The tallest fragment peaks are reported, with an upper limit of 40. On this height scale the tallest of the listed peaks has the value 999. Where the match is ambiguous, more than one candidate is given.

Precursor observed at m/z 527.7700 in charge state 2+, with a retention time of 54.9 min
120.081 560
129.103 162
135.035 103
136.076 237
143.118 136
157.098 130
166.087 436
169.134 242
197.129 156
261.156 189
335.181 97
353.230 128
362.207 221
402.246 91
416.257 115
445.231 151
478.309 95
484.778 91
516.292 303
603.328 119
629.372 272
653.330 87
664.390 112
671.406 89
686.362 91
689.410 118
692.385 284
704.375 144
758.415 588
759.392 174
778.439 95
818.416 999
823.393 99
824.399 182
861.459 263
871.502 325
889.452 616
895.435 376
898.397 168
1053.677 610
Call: RPVYSTNAF, secure, 99%
Modifications: none
Calculated mass: 1053.5243 Da
Error: +1.0 ppm
Backbone bonds with an ion: 6 of 8
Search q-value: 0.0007
Protein: Chloride anion exchanger (SLC26A3, P40879)
Location: 13-21
Organism: Homo sapiens
Neutral mass: 1053.525 Da
Assigned peaks: b7 (818.416); b8 (889.452); immonium F (120.081); y1 (166.087); b4 (516.292); a8 (861.459); int(PV-CO) (169.134); immonium Y (136.076); int(PV) (197.129); b8++ (445.231); b6 (704.375); b3 (353.230); b5 (603.328); b6-H2O (686.362)
Likely interfering peptide: SPIENIQRV [z=2] - y3 (402.246); y5 (629.372); y6 (758.415); y7 (871.502)

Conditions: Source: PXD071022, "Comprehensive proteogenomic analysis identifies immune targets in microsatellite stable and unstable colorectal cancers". Sample from Homo sapiens. Sample conditions: material: primary tumor tissue (colon); clinical group: colorectal adenocarcinoma; extract: HLA class I peptides (W6/32 immunoprecipitation). There was no protease digestion in this experiment. Analysis was carried out on Orbitrap Ascend.